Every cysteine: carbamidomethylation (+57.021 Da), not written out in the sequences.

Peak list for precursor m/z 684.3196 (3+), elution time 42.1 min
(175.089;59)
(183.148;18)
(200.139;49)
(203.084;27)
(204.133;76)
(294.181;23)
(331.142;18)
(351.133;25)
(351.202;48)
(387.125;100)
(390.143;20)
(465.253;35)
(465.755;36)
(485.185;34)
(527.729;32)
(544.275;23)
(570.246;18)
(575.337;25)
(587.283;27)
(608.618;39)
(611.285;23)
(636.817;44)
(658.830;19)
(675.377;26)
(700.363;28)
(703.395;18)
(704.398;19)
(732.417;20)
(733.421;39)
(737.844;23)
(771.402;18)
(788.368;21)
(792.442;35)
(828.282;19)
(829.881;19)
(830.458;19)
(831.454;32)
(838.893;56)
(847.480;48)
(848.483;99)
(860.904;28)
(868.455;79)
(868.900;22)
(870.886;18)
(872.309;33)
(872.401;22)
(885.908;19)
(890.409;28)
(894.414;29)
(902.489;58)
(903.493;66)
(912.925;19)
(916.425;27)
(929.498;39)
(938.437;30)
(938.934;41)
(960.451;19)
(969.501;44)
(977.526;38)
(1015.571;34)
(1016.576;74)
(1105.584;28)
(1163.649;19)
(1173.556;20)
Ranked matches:
1. MAQTTSDVPITPAGVYSFK + a calcium ion in place of two protons (+37.947 Da) (site open) | 0.90
Taxon: Flavobacterium johnsoniae; Observed mass: 2049.937 Da
Identified fragments: 294.181 [y2] | 544.275 [y4] | 700.363 [y6] | 771.402 [y7] | 868.455 [y8] | 969.501 [y9] | 860.904 [y16++] | 960.451 [y18++] | 203.084 [b2] | 331.142 [b3] | 872.309 [b8] | 916.425 [y17-NH3++] | 175.089 [a2]

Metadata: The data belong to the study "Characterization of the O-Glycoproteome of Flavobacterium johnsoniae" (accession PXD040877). The biological source of the sample is Flavobacterium johnsoniae UW101. The sample: strain: UW101; extract: SDS-PAGE gel bands, trypsin digest. Protease used: trypsin. Instrument | Orbitrap Fusion Lumos.